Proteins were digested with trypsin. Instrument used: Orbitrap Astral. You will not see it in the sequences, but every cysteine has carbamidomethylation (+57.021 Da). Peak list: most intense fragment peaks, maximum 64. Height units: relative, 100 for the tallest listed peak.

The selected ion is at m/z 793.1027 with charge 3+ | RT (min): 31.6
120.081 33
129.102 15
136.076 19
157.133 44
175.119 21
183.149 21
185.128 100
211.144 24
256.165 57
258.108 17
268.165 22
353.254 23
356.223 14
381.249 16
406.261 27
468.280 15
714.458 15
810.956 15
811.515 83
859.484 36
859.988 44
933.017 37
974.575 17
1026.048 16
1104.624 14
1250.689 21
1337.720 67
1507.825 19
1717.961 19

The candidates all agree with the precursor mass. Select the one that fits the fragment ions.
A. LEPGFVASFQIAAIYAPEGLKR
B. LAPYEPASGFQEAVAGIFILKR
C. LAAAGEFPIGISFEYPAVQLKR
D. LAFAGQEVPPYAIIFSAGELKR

Best fit: C
Series b and y, matched ions: 1 for A, 2 for B, 15 for C and 2 for D.

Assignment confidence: 99%
Ion assignments: 185.128 (b2), 811.515 (y7), 1337.720 (y11), 256.165 (b3), 157.133 (a2), 859.988 (y15(2+) isotope), 933.017 (y16(2+)), 859.484 (y15(2+)), 120.081 (imm F), 406.261 (y7(2+)), 211.144 (PI internal), 268.165 (PIG internal), 1250.689 (y10), 183.149 (PI-CO internal), 175.119 (y1), 1507.825 (y13), 136.076 (imm Y), 1717.961 (y15), 974.575 (y8), 258.108 (AGE internal), 381.249 (PIGI internal), 1026.048 (y18(2+)), 468.280 (PIGIS internal), 810.956 (y14(2+)), 714.458 (y6)